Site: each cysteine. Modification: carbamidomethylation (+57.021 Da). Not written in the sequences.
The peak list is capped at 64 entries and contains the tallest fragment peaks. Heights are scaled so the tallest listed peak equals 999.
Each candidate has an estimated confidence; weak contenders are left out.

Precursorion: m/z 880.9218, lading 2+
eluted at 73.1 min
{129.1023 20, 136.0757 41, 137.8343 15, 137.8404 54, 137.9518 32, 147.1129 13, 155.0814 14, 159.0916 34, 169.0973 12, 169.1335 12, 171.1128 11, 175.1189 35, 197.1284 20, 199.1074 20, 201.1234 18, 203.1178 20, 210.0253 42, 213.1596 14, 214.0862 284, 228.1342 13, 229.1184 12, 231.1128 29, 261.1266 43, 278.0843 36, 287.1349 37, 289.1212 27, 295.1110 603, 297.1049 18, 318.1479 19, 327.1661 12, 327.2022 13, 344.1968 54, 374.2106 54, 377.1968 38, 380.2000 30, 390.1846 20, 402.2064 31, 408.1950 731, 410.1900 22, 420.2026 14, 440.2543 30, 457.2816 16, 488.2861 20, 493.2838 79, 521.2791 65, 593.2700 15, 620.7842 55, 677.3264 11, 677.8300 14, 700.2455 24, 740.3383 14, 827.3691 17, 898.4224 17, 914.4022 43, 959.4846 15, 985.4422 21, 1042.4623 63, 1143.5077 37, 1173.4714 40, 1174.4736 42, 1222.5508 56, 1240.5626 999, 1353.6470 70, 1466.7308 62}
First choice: FM[Oxidation]LLPTGASSFSEAMR, 99%
Modified residues: oxidation on M2; Formula: C77H121N19O24S2; Calculated mass: 1759.8273 Da; Mass error: +1.0 ppm; Intensity explained: 76%; Cleavages seen: 12 of 15; Termini: one end was not made by the enzyme
Assignments: 1240.56 (y12), 408.20 (b3), 295.11 (b2), 493.28 (a4), 1353.65 (y13), 521.28 (b4), 1042.46 (y10), 1466.73 (y14), 1222.55 (y12-H2O), 620.78 (y12++), 374.21 (internal M[Oxidation]LL), 344.20 (b3-CH4SO), 261.13 (internal M[Oxidation]L), 914.40 (y8), 377.20 (y3), 1143.51 (y11), 175.12 (y1), 380.20 (a3), 231.11 (b2-CH4SO), 985.44 (y9), 199.11 (internal PT), 390.18 (b3-H2O), 827.37 (y7), 457.28 (b4-CH4SO), 593.27 (y5), 677.83 (y13++ isotope), 740.34 (y6), 327.17 (internal PTGA), 171.11 (internal PT-CO), 677.33 (y13++)

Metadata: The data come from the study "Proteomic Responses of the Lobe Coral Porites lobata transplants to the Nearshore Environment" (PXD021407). The sample was sourced from Porites lobata. Conditions of this sample: material: coral fragment; extract: host S9 post-mitochondrial protein fraction, tryptic digest. Proteins were proteolysed with trypsin. The peptide ions were fragmented by HCD; the mass spectrometer was Q Exactive.